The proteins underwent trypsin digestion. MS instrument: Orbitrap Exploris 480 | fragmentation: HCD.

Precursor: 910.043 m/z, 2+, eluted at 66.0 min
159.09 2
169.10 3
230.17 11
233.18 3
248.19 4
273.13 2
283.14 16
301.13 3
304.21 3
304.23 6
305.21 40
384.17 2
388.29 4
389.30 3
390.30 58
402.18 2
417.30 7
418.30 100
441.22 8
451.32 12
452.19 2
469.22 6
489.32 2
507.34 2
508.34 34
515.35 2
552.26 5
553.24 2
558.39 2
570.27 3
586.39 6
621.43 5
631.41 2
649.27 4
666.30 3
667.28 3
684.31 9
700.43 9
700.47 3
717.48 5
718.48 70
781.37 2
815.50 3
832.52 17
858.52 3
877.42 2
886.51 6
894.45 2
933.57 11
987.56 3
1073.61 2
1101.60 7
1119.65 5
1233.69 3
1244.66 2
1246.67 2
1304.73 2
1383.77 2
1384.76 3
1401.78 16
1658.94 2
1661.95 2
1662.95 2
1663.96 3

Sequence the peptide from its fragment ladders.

Precursor at m/z 910.043 and 2+, hence neutral mass 1818.071 Da.

y-ion ladder, read starting at the C-terminus, from H2O plus a proton (19.018):
y1 451.32: +432.30 = K(+304.21)
y2 508.34: +57.02 = G
y3 621.43: +113.09 = L/I
y4 718.48: +97.05 = P
y5 832.52: +114.04 = N
y6 933.57: +101.05 = T
y7 1119.65: +186.08 = W
y8 1233.69: +114.04 = N
y9 1304.73: +71.04 = A
y10 1401.78: +97.05 = P
MH+ - last y ion: 417.30 = L/I with the terminal +304.21

b ladder, read from the N-terminal end, beginning with a proton (1.007):
b1 418.30: +417.29 = L/I with the terminal +304.21
b2 515.35: +97.05 = P
b3 586.39: +71.04 = A
b4 700.43: +114.04 = N
b5 886.51: +186.08 = W
b6 987.56: +101.05 = T
b7 1101.60: +114.04 = N

The matching peptide is [TMTpro]-IPANWTNPLGK[TMTpro]; 1818.065 Da is its calculated mass. Telling L from I takes more than these masses.

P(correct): 0.99
Interpreted peaks: 159.09 is W immonium, 169.10 is internal-PA, 273.13 is internal-NW-CO, 283.14 is internal-PAN, 301.13 is internal-NW, 305.21 is intact tag, 384.17 is internal-NWT-H2O, 390.30 is a1, 402.18 is internal-NWT, 418.30 is b1, 451.32 is y1, 469.22 is internal-PANW, 508.34 is y2, 515.35 is b2, 558.39 is a3, 570.27 is internal-PANWT, 586.39 is b3, 621.43 is y3, 684.31 is internal-PANWTN, 700.43 is b4, 700.47 is y4-H2O, 718.48 is y4, 815.50 is y5-NH3, 832.52 is y5, 858.52 is a5, 886.51 is b5, 933.57 is y6, 987.56 is b6, 1073.61 is a7, 1101.60 is b7, 1119.65 is y7, 1233.69 is y8, 1304.73 is y9, 1383.77 is y10-H2O, 1384.76 is y10-NH3, 1401.78 is y10